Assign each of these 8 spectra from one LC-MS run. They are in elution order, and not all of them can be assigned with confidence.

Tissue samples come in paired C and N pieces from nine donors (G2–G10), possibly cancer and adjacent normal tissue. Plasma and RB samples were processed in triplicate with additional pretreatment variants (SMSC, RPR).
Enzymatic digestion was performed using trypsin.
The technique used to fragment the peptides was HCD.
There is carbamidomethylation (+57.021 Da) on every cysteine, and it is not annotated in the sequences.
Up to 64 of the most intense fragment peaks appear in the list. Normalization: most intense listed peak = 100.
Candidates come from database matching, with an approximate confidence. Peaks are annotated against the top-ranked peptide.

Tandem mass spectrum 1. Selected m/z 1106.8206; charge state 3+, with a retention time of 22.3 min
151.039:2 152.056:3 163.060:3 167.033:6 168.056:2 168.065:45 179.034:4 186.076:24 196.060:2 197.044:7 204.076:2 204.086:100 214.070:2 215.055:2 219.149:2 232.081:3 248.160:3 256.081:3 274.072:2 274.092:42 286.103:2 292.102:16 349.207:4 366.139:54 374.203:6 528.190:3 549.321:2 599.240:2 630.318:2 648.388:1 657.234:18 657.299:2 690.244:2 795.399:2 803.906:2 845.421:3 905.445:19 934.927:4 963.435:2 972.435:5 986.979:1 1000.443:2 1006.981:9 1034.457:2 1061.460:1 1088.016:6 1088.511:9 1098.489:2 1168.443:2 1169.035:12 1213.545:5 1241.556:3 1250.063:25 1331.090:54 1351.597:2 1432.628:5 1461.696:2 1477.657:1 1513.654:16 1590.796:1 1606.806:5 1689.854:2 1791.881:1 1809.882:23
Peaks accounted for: HexNAc-2H2O at 168.065 | HexNAc-H2O at 186.076 | HexNAc at 204.086 | a2 at 219.149 | y2 at 248.160 | y3 at 349.207 | HexHexNAc at 366.139 | Hex2HexNAc at 528.190 | y5 at 549.321 | y6 at 648.388 | b6 at 657.299 | Y0²⁺ at 803.906 | Y1²⁺ at 905.445 | Y2²⁺ at 1006.981 | Y3²⁺ at 1088.016 | Y3²⁺ 13C at 1088.511 | Y4²⁺ at 1169.035 | Y5²⁺ at 1250.063 | Y0 at 1606.806 | Y1 at 1809.882
Peptide call: FVEGSHNSTVSLTTK, glycosylated (about 1712 Da of glycan, composition uncertain) (very likely, 90%)

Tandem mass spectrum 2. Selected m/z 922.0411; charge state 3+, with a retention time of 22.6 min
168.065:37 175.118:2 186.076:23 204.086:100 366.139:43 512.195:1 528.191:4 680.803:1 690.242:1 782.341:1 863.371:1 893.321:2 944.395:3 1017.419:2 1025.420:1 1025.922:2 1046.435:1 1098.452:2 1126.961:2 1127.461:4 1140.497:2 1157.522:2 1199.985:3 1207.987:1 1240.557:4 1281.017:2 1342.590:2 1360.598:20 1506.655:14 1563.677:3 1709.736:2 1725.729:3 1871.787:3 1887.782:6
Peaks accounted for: -
Peptide call: none found

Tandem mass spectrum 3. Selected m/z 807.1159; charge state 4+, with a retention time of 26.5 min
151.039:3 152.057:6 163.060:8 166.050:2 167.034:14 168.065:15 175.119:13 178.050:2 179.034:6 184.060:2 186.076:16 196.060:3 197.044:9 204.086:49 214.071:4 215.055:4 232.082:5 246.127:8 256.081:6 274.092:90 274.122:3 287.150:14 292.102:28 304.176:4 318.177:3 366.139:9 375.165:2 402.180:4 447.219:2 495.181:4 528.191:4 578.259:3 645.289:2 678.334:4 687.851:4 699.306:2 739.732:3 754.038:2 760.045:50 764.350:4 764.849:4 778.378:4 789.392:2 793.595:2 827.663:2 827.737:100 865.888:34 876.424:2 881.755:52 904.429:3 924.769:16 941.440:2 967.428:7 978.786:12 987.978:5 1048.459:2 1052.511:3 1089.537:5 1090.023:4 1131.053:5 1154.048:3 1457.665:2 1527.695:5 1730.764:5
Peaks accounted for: -
Peptide call: unassigned

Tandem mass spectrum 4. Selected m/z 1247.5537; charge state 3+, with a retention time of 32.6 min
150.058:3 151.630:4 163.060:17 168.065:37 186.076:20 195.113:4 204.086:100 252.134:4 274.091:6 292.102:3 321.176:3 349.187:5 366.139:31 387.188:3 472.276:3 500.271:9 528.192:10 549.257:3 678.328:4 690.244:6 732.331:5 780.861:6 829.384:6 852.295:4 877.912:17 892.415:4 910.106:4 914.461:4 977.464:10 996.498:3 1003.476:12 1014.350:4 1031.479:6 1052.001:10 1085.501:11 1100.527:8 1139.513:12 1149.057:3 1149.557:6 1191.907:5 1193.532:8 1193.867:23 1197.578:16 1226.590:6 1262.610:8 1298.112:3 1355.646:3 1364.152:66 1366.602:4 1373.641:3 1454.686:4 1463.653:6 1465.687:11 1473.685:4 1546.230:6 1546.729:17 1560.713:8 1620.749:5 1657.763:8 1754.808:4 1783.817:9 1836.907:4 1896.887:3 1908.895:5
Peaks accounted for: HexNAc-2H2O at 168.065 | HexNAc-H2O at 186.076 | HexNAc at 204.086 | y3 at 321.176 | HexHexNAc at 366.139 | Hex2HexNAc at 528.192 | y6 at 678.328 | y16²⁺ at 892.415 | y8 at 914.461 | Y2³⁺ at 977.464 | y18-H2O²⁺ at 996.498 | Y3³⁺ at 1031.479 | Y4³⁺ at 1085.501 | Y5³⁺ at 1139.513 | y22-NH3²⁺ at 1197.578 | Y0²⁺ at 1262.610 | Y1²⁺ at 1364.152 | b13-NH3 at 1465.687 | y14 at 1473.685 | Y3²⁺ at 1546.729 | y15 at 1620.749 | y16 at 1783.817 | y17 at 1896.887
Peptide call: LANDTLIYFTSDQGAHVEEVSSK carrying about 1216 Da of N-glycan of unsettled composition (very likely, 90%)

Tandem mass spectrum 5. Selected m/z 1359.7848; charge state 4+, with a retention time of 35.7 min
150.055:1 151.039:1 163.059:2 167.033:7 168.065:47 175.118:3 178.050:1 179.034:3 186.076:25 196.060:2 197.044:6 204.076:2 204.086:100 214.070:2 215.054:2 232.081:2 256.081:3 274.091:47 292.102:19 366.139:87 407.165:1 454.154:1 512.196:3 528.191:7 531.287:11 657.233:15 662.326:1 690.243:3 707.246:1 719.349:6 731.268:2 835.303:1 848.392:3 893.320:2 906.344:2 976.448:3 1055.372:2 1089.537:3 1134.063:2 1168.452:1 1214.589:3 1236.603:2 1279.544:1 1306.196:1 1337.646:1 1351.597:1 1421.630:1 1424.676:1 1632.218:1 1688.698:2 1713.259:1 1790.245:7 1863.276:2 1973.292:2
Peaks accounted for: HexNAc-2H2O at 168.065 | y1 at 175.118 | HexNAc-H2O at 186.076 | HexNAc at 204.086 | NeuAc-H2O at 274.091 | NeuAc at 292.102 | HexHexNAc at 366.139 | HexHexNAcFuc at 512.196 | Hex2HexNAc at 528.191 | y5 at 531.287 | HexHexNAcNeuAc at 657.233 | y6 at 662.326 | b6 at 707.246 | y7 at 719.349 | b7 at 835.303 | y8 at 848.392 | b8 at 906.344 | y9 at 976.448 | y10 at 1089.537 | y11 at 1236.603 | y12 at 1337.646 | y13 at 1424.676 | Y0²⁺ at 1688.698 | Y1²⁺ at 1790.245 | Y1+Fuc²⁺ at 1863.276
Peptide call: SCGECIQAGPNCGWCTN(HexNAc4Hex5Fuc1NeuAc1)STFLQEGMPTSAR (very likely, 90%)

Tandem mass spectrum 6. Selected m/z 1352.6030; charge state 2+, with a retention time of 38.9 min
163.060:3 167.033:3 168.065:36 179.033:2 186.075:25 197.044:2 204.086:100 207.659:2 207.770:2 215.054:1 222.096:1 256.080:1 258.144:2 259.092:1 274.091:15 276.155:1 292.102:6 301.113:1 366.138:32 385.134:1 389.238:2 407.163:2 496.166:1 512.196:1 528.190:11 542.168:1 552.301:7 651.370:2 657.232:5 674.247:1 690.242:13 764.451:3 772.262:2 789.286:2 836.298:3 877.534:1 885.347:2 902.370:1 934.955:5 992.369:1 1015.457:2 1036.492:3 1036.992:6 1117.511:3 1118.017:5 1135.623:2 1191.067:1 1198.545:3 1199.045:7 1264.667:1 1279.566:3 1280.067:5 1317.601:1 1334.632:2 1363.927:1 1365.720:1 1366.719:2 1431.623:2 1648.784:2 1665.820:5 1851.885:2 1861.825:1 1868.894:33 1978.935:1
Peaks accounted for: HexNAc-2H2O at 168.065 | HexNAc-H2O at 186.075 | HexNAc at 204.086 | y2-H2O at 258.144 | int(EE) at 259.092 | y2 at 276.155 | b3 at 301.113 | HexHexNAc at 366.138 | b4-NH3 at 385.134 | y3 at 389.238 | HexHexNAcFuc at 512.196 | Hex2HexNAc at 528.190 | y4 at 552.301 | y5 at 651.370 | y6 at 764.451 | b7-NH3 at 772.262 | b7 at 789.286 | y7 at 877.534 | b8-NH3 at 885.347 | b8 at 902.370 | Y1²⁺ at 934.955 | b9 at 1015.457 | Y2²⁺ at 1036.492 | Y2²⁺ 13C at 1036.992 | Y3²⁺ at 1117.511 | Y3²⁺ 13C at 1118.017 | y9 at 1135.623 | Y4²⁺ at 1198.545 | Y4²⁺ 13C at 1199.045 | y10 at 1264.667 | Y5²⁺ at 1279.566 | Y5²⁺ 13C at 1280.067 | y11 at 1365.720 | y11 13C at 1366.719 | Y0 at 1665.820 | Y1 at 1868.894
Peptide call: DNATEEEILVYLEK carrying about 1038 Da of N-glycan of unsettled composition (very likely, 90%)

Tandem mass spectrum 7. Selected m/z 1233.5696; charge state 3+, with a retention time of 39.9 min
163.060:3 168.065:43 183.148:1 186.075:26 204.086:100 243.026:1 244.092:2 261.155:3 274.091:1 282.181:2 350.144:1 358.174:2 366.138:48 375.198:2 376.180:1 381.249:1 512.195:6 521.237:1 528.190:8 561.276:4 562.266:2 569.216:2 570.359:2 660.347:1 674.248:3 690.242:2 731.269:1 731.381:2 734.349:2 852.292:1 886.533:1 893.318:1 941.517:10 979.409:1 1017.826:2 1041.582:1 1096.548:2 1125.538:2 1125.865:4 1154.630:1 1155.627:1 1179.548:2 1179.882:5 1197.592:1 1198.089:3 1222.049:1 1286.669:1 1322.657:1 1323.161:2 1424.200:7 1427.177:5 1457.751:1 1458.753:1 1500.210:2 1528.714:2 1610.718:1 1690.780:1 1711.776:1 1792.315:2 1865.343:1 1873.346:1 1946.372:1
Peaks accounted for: -
Peptide call: no reliable match

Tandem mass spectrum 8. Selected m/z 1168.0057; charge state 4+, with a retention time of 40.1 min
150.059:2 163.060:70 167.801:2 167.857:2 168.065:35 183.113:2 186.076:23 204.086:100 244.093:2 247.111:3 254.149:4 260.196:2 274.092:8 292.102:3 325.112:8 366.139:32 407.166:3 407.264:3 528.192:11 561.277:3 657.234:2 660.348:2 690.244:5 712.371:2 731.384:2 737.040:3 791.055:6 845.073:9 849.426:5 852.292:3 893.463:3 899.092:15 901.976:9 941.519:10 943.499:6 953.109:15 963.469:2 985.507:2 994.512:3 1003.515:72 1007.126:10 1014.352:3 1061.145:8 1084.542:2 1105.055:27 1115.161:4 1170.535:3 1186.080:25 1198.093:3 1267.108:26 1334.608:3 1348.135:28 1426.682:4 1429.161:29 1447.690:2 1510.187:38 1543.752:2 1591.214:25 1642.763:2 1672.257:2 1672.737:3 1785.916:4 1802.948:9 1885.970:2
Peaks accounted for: HexNAc-2H2O at 168.065 | b2-H2O at 183.113 | HexNAc-H2O at 186.076 | HexNAc at 204.086 | b3-H2O at 254.149 | y2 at 260.196 | HexHexNAc at 366.139 | y3 at 407.264 | Hex2HexNAc at 528.192 | y6 at 712.371 | Y2³⁺ at 737.040 | Y3³⁺ at 791.055 | Y4³⁺ at 845.073 | y7 at 849.426 | Y5³⁺ at 899.092 | Y0²⁺ at 901.976 | y8 at 963.469 | Y1²⁺ at 1003.515 | Y2²⁺ at 1105.055 | Y3²⁺ at 1186.080 | Y4²⁺ at 1267.108 | Y5²⁺ at 1348.135 | b14 at 1543.752 | Y0 at 1802.948
Peptide call: LSALDNLLNHSSMFLK carrying about 2864 Da of N-glycan of unsettled composition, taking the precursor as the M+2 isotope peak (very likely, 90%)